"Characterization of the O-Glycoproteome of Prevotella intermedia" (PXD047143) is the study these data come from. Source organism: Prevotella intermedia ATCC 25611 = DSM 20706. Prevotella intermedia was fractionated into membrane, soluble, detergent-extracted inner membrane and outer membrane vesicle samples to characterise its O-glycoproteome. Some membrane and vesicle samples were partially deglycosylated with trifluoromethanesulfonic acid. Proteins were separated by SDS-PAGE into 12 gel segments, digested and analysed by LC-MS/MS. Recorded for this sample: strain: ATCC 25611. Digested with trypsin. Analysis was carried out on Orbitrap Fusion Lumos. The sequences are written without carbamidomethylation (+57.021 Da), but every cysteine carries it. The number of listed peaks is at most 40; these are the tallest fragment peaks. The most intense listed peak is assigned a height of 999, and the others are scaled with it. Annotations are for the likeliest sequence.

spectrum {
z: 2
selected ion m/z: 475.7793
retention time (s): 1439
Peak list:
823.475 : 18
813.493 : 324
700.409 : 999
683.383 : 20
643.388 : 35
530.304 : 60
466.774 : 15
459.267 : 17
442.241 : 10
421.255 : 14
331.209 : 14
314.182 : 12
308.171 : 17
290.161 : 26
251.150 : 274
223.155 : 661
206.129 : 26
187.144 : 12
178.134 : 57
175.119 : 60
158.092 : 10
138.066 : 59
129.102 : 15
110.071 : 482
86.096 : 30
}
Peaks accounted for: 175.119 (y1), 331.209 (y3), 459.267 (y4), 530.304 (y5), 643.388 (y6), 700.409 (y7), 813.493 (y8), 251.150 (b2), 308.171 (b3), 421.255 (b4), 158.092 (y1-NH3), 314.182 (y3-NH3), 442.241 (y4-NH3), 683.383 (y7-NH3), 290.161 (b3-H2O), 223.155 (a2), 466.774 (precursor-H2O 2+), 86.096 (Imm-L/I), 110.071 (Imm-H)
Best hit: HIGLAQGVR
Match confidence: 99%
Modified residues: none; Molecular formula: C41H71N15O11; Matched intensity: 94%; From protein: Large ribosomal subunit protein bL25 (rplY, A0A2M8TU77); Measured neutral mass: 949.544 Da; Order taken from the database: G7-V8